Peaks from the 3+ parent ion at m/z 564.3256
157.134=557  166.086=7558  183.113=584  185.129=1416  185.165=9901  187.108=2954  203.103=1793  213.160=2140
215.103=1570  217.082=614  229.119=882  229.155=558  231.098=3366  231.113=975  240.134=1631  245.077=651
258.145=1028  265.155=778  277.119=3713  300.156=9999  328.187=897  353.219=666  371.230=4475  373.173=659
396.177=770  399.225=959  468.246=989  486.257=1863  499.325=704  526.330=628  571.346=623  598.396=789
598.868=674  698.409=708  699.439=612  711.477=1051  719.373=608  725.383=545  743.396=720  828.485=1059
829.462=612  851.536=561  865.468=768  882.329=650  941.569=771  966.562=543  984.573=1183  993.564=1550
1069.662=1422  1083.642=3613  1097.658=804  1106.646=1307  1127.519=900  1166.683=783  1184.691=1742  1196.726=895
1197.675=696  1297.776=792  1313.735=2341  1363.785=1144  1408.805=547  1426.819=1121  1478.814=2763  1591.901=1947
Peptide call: VIDEKLKEKLVTEF, 0.99
Chemical formula: C78H131N17O24
Calculated mass: 1689.9553 Da
Precursor mass error: -0.2 ppm
Backbone bonds with an ion: 10 of 13
Protein match: V-type proton ATPase subunit (vha-16, Q95YD5)
Protein positions: 66-79
Taxon: Caenorhabditis elegans
Neutral mass: 1689.955 Da
Peptide ends: one end was not made by the enzyme
Matched peaks: 166.086 y1; 185.165 a2; 213.160 b2; 277.119 y2-H2O; 328.187 b3; 353.219 internal EKL-H2O; 371.230 internal EKL; 373.173 internal DEK; 396.177 y3; 486.257 internal IDEK; 499.325 internal EKLK; 598.868 b10²⁺; 698.409 b6; 865.468 y7; 993.564 y8; 1083.642 b9; 1106.646 y9; 1196.726 b10; 1363.785 y11; 1478.814 y12; 1591.901 y13

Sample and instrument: Sample origin: Caenorhabditis elegans. The sample: strain: syp-4::ha(ie29); gfp::cosa-1(meIs8); genotype: HA-tagged SYP-4, GFP-tagged COSA-1; material: meiotic nuclei from germline; time: young adult (48 hours after L1); medium: peptone-enriched nematode growth medium with E. coli OP50; treatment: bait: anti-HA antibody (SYP-4::HA); extract: anti-HA immunoprecipitation, in-gel digestion. The protease used was chymotrypsin.